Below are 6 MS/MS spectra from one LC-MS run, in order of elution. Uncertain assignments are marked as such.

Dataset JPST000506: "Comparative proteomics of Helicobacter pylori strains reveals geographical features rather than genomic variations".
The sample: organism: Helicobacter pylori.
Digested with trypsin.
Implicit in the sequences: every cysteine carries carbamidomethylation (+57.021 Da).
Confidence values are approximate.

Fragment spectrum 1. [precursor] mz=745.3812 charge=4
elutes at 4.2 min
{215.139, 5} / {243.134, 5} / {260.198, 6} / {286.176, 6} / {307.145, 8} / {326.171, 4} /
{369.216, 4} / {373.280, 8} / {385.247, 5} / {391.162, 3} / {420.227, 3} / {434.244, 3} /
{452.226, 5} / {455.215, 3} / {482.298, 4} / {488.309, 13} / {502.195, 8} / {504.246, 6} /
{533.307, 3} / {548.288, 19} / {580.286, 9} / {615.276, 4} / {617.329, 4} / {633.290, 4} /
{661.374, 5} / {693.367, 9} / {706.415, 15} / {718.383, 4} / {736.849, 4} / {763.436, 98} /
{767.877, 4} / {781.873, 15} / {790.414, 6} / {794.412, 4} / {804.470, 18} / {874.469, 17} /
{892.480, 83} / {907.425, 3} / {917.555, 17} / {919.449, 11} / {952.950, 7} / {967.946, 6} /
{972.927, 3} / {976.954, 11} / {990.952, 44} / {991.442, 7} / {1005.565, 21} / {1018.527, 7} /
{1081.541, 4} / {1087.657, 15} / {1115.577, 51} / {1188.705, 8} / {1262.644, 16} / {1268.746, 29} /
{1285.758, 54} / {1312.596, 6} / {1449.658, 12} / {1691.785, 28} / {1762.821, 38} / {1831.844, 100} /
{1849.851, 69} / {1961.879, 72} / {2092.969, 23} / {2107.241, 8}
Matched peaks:
y2 +CK: 307.145
y3 +I: 420.227
y5 +GA: 548.288
y6 +I: 661.374
y7 +E: 790.414
y8 +E: 919.449
y9 +V: 1018.527
y10 +P: 1115.577
y11 +F: 1262.644
b3 +TAL: 286.176
b4 +V: 385.247
b7 +SVM[Oxidation]: 718.383
Putative IDs:
#1 TALVSVM[Oxidation]WANNETGLIFPVEEIGAICK | 90%

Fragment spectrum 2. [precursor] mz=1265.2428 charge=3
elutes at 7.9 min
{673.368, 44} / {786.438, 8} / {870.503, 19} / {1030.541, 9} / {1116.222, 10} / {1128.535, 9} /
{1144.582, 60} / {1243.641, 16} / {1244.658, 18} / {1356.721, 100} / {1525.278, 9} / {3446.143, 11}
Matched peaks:
y8: 870.503
y9 +C: 1030.541
y10 +N: 1144.582
y11 +V: 1243.641
y12 +L: 1356.721
Putative IDs:
#1 TTDMNNMCM[Oxidation]FDGYTHYLNLVLVNCPIELSGVR | 20%
#2 TTDMNNM[Oxidation]CMFDGYTHYLNLVLVNCPIELSGVR | 20%
#3 TTDM[Oxidation]NNMCMFDGYTHYLNLVLVNCPIELSGVR | 20%
These differ only in where the modification sits.

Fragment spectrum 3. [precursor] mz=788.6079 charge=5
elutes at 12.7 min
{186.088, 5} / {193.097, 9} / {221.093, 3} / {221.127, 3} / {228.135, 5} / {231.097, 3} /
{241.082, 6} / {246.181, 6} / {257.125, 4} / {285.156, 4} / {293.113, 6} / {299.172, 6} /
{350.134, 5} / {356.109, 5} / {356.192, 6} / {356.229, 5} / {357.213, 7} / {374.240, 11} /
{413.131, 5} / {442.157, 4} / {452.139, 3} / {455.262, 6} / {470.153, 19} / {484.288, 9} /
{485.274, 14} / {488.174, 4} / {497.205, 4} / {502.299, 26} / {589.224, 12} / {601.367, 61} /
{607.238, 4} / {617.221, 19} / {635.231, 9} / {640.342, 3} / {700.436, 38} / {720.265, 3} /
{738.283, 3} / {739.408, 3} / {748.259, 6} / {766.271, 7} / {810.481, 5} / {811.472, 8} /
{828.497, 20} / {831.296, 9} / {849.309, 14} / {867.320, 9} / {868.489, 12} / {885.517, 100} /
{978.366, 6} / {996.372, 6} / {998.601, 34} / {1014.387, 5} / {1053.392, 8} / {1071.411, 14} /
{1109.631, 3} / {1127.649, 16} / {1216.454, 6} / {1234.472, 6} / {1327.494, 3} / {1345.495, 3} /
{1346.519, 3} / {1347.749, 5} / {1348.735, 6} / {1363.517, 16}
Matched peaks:
b12: 1347.749
Putative IDs:
#1 LVIVSFTDYVLPNLALNDGSLDANYFQHRPYLDR | 60%

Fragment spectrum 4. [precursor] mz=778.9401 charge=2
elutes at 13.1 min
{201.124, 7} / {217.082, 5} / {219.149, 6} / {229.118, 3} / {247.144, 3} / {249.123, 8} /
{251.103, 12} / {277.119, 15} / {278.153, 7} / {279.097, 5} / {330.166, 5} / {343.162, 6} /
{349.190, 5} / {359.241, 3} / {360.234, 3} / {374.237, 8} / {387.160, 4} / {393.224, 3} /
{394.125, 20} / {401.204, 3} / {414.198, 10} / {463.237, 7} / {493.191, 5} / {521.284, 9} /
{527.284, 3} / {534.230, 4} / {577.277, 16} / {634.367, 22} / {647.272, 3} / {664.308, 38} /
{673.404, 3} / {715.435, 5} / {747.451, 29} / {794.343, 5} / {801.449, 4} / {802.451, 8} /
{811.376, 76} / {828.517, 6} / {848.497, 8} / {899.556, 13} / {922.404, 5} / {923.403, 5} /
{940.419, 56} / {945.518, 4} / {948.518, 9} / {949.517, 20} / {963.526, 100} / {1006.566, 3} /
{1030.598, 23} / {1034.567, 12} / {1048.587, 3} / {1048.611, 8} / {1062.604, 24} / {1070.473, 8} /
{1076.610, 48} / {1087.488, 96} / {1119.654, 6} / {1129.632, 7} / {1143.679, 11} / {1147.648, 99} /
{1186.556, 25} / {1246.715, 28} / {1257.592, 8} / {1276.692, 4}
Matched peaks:
y3 +NLK: 374.237
y6 +ELV: 715.435
y7 +L: 828.517
y8 +A: 899.556
y9 +M: 1030.598
y10 +L: 1143.679
b2 +DL: 229.118
b3 +N: 343.162
b4 +A: 414.198
b5 +L: 527.284
a2: 201.124
Putative IDs:
#1 DLNALMALELVNLK | 90%
Likely co-fragmented peptide: GVVHQLITDLAVFEFSNNAMK/3 at m/z 778.40, with y2 278.153, y3 349.190, b4 393.224, b5 521.284, y5 577.277, b6 634.367, y6 664.308, b7 747.451, y7 811.376, b8 848.497, y8 940.419, b9 963.526, b10 1076.610, y9 1087.488, b11 1147.648, y10 1186.556, b12 1246.715, y11 1257.592

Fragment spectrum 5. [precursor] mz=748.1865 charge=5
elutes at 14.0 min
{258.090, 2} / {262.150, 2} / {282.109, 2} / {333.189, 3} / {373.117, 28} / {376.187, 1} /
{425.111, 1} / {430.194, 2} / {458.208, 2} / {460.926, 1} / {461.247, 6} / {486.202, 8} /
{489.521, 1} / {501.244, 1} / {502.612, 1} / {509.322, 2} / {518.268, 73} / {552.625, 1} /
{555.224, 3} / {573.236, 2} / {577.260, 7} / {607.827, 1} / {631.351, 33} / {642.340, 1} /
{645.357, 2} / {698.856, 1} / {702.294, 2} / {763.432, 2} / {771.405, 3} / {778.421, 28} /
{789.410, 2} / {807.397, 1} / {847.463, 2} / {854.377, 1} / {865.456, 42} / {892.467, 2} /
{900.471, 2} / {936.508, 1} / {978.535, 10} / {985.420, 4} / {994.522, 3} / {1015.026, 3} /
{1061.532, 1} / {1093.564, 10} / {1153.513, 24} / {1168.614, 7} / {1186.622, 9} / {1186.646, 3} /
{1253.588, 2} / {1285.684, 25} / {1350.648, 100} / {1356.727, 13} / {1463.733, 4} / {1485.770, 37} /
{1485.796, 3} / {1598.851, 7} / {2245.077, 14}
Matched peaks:
y2 +SR: 262.150
y3 +A: 333.189
y4 +Q: 461.247
y5 +G: 518.268
y6 +L: 631.351
y7 +F: 778.421
y8 +S: 865.456
y9 +L: 978.535
y10 +D: 1093.564
y11 +C: 1253.588
y12 +P: 1350.648
y13 +L: 1463.733
b5: 509.322
b11: 1186.622
b12 +V: 1285.684
b13 +A: 1356.727
b14 +E: 1485.770
b15 +I: 1598.851
b18 2+ +GSG: 900.471
y5-NH3: 501.244
b11-H2O: 1168.614
int. PC: 258.090
int. PCD: 373.117
int. EVF: 376.187
int. LPCD: 486.202
int. PCDLS: 573.236
Putative IDs:
#1 APALRPTQTSYVAEIGSGVEVFLPCDLSFLGQASR | 99%

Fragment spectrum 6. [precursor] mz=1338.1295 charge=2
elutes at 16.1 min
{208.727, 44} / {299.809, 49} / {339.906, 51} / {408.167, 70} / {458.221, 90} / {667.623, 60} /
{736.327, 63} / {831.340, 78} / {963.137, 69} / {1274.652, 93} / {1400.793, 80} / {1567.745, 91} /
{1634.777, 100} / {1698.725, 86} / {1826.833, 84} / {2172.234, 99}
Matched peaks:
y13: 1567.745
y15 +QM: 1826.833
b4: 458.221
b6 +MF: 736.327
y14-CH4SO: 1634.777
Putative IDs:
#1 ITNEMFIQMTQPIYDSLM[Oxidation]NVDR | 60%